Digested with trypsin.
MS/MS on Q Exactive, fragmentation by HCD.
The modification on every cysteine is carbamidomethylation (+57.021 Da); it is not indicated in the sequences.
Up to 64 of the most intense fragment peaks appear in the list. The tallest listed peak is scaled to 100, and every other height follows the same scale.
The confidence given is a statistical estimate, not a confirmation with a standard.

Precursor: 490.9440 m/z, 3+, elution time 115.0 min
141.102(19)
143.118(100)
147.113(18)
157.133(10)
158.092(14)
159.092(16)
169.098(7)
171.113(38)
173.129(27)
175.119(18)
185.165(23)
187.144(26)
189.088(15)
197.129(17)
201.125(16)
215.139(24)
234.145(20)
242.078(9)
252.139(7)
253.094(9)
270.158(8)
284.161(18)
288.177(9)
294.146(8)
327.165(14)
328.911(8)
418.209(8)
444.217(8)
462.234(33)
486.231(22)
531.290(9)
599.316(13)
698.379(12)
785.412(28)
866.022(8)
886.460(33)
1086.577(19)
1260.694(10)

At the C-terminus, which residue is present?
Lysine, i.e. K.

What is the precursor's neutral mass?
The calculation (m/z − 1.00728) × 3 returns 1469.810 Da.

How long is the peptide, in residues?
Residue count: 14.

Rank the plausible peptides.
AVLTSLTSVLHDSK
Confidence: 0.99

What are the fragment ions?
143.118 is a2, 147.113 is y1, 171.113 is b2, 173.129 is internal-SL-CO, 187.144 is internal-LT-CO, 189.088 is internal-TS, 197.129 is internal-LT-H2O, 201.125 is internal-SL, 215.139 is internal-LT, 234.145 is y2, 253.094 is internal-HD, 486.231 is y4, 599.316 is y5, 698.379 is y6, 785.412 is y7, 886.460 is y8, 1086.577 is y10